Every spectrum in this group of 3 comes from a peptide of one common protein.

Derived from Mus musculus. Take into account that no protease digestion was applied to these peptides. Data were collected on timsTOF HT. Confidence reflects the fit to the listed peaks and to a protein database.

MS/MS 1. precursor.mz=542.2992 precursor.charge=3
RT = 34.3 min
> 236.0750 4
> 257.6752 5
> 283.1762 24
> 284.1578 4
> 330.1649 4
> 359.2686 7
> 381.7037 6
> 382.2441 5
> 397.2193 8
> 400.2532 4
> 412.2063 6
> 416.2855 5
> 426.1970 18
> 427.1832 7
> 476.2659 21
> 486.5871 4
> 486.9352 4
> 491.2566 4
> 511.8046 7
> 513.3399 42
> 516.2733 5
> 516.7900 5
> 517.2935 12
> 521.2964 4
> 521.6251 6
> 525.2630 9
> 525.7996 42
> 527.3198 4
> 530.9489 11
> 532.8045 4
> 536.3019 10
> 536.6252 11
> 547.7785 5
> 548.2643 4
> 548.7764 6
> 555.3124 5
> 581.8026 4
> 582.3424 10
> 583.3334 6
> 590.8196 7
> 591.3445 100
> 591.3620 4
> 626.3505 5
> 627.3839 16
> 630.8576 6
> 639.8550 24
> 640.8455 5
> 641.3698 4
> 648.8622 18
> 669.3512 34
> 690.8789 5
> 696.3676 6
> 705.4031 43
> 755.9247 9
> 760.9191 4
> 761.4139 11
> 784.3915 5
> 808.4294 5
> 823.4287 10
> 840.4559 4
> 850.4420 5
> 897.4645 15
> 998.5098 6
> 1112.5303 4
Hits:
  NTLDPRGLMNPGKVL: 99%
What each peak is:
- int(PGK), 283.1762
- int(TLD), 330.1649
- y3, 359.2686
- int(PGKV), 382.2441
- int(NPGK), 397.2193
- y4, 416.2855
- b4-18, 426.1970
- b4-17, 427.1832
- y5, 513.3399
- precursor-18^3, 536.3019
- precursor-17^3, 536.6252
- b10-18^2, 547.7785
- b10-17^2, 548.2643
- y11^2, 591.3445
- y6, 627.3839
- y12-18^2, 639.8550
- y12^2, 648.8622
- int(PRGLMN), 669.3512
- y13^2, 705.4031
- y14^2, 755.9247
- b8-17, 850.4420
- b9, 998.5098

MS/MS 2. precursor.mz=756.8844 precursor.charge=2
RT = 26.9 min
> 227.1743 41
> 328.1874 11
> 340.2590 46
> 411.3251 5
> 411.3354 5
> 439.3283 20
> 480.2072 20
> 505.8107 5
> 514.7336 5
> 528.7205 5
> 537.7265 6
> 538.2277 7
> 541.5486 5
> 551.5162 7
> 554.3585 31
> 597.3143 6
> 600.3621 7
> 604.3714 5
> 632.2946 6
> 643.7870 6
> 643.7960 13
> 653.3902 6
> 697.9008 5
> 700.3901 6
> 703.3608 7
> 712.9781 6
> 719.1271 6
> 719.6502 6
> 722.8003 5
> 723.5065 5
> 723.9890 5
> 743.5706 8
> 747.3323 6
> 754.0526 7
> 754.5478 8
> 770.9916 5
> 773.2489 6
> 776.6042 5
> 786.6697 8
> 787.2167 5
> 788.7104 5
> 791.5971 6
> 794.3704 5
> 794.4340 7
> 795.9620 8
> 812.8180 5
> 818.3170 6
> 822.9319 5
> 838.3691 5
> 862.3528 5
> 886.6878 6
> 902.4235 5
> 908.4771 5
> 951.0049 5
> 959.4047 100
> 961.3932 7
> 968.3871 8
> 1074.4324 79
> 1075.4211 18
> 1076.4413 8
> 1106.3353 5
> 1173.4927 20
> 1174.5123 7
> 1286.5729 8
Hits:
  ILLVDPDDAEEQR: 99%
What each peak is:
- b2, 227.1743
- int(LVD), 328.1874
- b3, 340.2590
- a4, 411.3354
- b4, 439.3283
- y8^2, 480.2072
- y9-18^2, 528.7205
- y9^2, 537.7265
- y9^2+i, 538.2277
- b5, 554.3585
- y5, 632.2946
- y11^2, 643.7960
- y6, 747.3323
- y7, 862.3528
- y8, 959.4047
- y9, 1074.4324
- y10, 1173.4927
- y11, 1286.5729

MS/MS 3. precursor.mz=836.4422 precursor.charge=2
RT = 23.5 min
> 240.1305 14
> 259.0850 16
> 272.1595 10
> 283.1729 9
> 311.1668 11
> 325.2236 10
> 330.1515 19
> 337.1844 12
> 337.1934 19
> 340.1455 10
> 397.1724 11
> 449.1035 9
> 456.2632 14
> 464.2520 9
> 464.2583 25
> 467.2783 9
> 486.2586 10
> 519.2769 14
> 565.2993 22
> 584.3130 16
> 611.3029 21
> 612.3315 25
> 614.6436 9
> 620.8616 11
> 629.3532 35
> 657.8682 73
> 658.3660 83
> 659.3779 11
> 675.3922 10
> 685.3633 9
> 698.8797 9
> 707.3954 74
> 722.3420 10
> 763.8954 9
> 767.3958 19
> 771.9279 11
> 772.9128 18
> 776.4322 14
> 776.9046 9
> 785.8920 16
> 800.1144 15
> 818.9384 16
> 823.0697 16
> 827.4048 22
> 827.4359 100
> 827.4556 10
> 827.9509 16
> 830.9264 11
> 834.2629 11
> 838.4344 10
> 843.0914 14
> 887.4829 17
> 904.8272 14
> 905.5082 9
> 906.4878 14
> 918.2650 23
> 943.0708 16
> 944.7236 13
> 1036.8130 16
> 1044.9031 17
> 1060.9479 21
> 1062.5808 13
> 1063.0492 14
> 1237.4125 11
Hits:
  EEVGPVGVETMRQLK: 99%
What each peak is:
- b3-18, 340.1455
- b4-18, 397.1724
- b6, 611.3029
- y11^2, 629.3532
- y12^2, 657.8682
- y5-17, 658.3660
- y5, 675.3922
- y13-17^2, 698.8797
- y13^2, 707.3954
- b8, 767.3958
- y14^2, 771.9279
- y6, 776.4322
- precursor-18^2, 827.4359
- y7-18, 887.4829

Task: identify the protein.
Probable D-lactate dehydrogenase, mitochondrial (Ldhd, Q7TNG8).

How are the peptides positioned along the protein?
ILLVDPDDAEEQR (407-419), EEVGPVGVETMRQLK (455-469), NTLDPRGLMNPGKVL (470-484).

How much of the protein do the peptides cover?
Coverage 9% (43/484 residues).